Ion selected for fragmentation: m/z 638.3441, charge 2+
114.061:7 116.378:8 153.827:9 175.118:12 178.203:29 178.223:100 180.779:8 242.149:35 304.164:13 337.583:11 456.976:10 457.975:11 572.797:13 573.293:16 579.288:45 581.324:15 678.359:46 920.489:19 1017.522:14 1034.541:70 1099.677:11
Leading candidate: LQNK(+114.04)VFQER (high)
PTMs: a diglycine remnant of ubiquitin on K4
Chemical formula: C55H90N18O17
Calculated mass: 1274.6731 Da
Precursor mass error: +0.4 ppm
Share of listed intensity explained: 56%
Observed mass: 1274.674 Da
Residues the ladder does not order: L1-Q2, F6-Q7
Annotated peaks: y1 = 175.118, y2 = 304.164, y4 = 579.288, y5 = 678.359, y6 = 920.489, y7 = 1034.541, b2 = 242.149, y7-NH3 = 1017.522, y8-H2O^2 = 572.797, y8-NH3^2 = 573.293

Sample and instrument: The sample material stems from Homo sapiens. Experimental condition: strain: HEK293T; material: cells; genotype: mysterin RING finger mutant (H4014N) overexpression; extract: K-ε-GG ubiquitin remnant peptide enrichment. Cleavage enzyme: trypsin. Acquired on Orbitrap Fusion Lumos with HCD.